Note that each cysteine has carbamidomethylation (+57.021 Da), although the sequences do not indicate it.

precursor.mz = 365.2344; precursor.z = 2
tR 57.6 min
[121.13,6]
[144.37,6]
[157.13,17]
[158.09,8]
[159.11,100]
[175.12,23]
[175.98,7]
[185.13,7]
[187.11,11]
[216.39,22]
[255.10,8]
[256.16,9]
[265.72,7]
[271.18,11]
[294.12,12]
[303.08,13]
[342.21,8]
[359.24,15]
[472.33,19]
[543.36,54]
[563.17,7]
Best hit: SVALLAR
Probability correct: 95%
Modifications: none; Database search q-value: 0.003; Order not shown by the fragments: S1-V2, L5-A6
Marked peaks: 159.11 (a2) | 543.36 (y5) | 175.12 (y1) | 472.33 (y4) | 157.13 (internal-AL-28) | 359.24 (y3) | 187.11 (b2) | 342.21 (y3-17) | 158.09 (y1-17) | 185.13 (internal-AL)

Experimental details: Enzyme: trypsin. Instrument | Q Exactive HF.